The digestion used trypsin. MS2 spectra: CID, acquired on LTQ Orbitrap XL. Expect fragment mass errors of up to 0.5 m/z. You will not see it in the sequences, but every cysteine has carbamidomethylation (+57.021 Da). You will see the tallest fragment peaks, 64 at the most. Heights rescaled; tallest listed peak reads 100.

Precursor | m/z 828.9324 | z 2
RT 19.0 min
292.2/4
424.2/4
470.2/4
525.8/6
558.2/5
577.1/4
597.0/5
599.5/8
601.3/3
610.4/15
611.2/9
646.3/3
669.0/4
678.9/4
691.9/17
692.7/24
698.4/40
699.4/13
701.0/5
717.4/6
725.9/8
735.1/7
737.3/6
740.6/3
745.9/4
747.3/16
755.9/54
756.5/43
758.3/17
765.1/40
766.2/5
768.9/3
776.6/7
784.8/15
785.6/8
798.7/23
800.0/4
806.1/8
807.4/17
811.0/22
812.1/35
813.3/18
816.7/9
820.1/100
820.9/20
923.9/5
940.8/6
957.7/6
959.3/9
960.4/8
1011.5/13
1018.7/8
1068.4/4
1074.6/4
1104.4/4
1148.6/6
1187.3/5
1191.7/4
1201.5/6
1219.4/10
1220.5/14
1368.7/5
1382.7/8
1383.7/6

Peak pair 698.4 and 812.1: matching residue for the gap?
A gap of 113.7 fits asparagine (N), residue mass 114.0.

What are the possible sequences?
{"ANQRLDNQAHAYKK": "confident, 99%"}

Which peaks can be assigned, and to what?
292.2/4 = unknown
424.2/4 = unknown
470.2/4 = b4
525.8/6 = unknown
558.2/5 = unknown
577.1/4 = unknown
597.0/5 = unknown
599.5/8 = unknown
601.3/3 = unknown
610.4/15 = b11²⁺
611.2/9 = unknown
646.3/3 = y5
669.0/4 = unknown
678.9/4 = unknown
691.9/17 = b12²⁺
692.7/24 = unknown
698.4/40 = b6
699.4/13 = b6 isotope
701.0/5 = unknown
717.4/6 = y6
725.9/8 = unknown
735.1/7 = unknown
737.3/6 = unknown
740.6/3 = unknown
745.9/4 = unknown
747.3/16 = unknown
755.9/54 = b13²⁺
756.5/43 = unknown
758.3/17 = unknown
765.1/40 = unknown
766.2/5 = unknown
768.9/3 = unknown
776.6/7 = unknown
784.8/15 = unknown
785.6/8 = unknown
798.7/23 = unknown
800.0/4 = unknown
806.1/8 = unknown
807.4/17 = unknown
811.0/22 = unknown
812.1/35 = b7
813.3/18 = b7 isotope
816.7/9 = unknown
820.1/100 = prec-H2O²⁺
820.9/20 = unknown
923.9/5 = unknown
940.8/6 = unknown
957.7/6 = unknown
959.3/9 = y8
960.4/8 = unknown
1011.5/13 = b9
1018.7/8 = unknown
1068.4/4 = unknown
1074.6/4 = y9
1104.4/4 = unknown
1148.6/6 = b10
1187.3/5 = unknown
1191.7/4 = unknown
1201.5/6 = b11-H2O
1219.4/10 = b11
1220.5/14 = unknown
1368.7/5 = unknown
1382.7/8 = unknown
1383.7/6 = unknown

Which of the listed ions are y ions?
y5, y6, y8 and y9.

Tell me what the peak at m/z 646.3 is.
m/z: 646.3 | Ion: y5 | Description: the last 5 residues (HAYKK), charge 1+